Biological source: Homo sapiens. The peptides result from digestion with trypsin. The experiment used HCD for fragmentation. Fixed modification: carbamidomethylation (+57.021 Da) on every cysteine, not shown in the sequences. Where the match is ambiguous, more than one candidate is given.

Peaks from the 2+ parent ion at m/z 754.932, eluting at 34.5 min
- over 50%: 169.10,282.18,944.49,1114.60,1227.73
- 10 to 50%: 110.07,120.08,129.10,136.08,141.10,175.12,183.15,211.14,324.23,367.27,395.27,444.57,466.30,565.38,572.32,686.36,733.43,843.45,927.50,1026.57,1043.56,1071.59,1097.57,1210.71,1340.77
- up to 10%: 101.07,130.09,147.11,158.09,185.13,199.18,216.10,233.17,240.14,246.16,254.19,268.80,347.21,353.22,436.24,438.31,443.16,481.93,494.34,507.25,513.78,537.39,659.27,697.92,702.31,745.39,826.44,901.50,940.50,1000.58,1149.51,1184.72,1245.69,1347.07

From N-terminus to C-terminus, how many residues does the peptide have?
14 residues long.

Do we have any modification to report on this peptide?
Yes. Reportable: citrullination on R8.

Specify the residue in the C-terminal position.
It is arginine (R).

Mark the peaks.
1114.60 -> y10 | 282.18 -> b3 | 944.49 -> y8 | 169.10 -> b2 | 1043.56 -> y9 | 395.27 -> b4 | 466.30 -> b5 | 686.36 -> y6 | 141.10 -> a2 | 367.27 -> a4 | 572.32 -> y5 | 211.14 -> internal PI | 843.45 -> y7 | 1097.57 -> y10-NH3 | 1340.77 -> y12 | 324.23 -> internal PII | 175.12 -> y1 | 183.15 -> internal PI-CO | 254.19 -> a3 | 158.09 -> y1-NH3 | 101.07 -> Imm-Q | 246.16 -> y2 | 347.21 -> y3 | 1245.69 -> b12-H2O | 185.13 -> internal IA

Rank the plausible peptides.
  APIIAVTR[Deamidated]NPQTAR: 0.99

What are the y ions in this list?
y1, y2, y3, y5, y6, y7, y8, y9, y10 and y12.

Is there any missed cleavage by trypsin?
None were missed.

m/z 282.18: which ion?
The peak at m/z 282.18 is b3: the first 3 residues (API), charge 1+.